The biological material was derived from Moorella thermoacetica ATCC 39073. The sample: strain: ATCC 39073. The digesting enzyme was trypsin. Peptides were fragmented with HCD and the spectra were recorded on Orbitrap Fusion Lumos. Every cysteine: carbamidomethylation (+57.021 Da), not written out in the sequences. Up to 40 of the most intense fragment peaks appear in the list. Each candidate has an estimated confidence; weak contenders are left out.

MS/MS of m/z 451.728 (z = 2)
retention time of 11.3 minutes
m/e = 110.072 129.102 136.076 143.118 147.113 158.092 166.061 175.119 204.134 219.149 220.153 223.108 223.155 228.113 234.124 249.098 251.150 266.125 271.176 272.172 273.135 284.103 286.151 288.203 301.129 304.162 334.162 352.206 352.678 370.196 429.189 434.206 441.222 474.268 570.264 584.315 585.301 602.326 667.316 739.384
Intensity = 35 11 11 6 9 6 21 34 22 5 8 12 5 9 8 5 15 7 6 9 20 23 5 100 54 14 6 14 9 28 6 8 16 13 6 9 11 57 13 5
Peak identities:
| m/z | ion |
|---|---|
| 175.12 | y1 +R |
| 288.20 | y2 +L |
| 474.27 | y4 +AD |
| 602.33 | y5 +Q |
| 739.38 | y6 +H |
| 370.20 | y6++ |
| 301.13 | b2 +YH |
| 429.19 | b3 +Q |
| 158.09 | y1-NH3 |
| 271.18 | y2-NH3 |
| 584.32 | y5-H2O |
| 585.30 | y5-NH3 |
| 273.14 | a2 |
| 266.13 | int. HQ |
| 110.07 | imm H |
| 136.08 | imm Y |
Putative peptide: YHQADLR
Posterior probability: 99%
Calculated mass: 901.4406 Da
Intensity explained: 61%
Backbone bonds with an ion: 5 of 6
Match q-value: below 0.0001
Measured neutral mass: 901.441 Da
Order taken from the database: A4-D5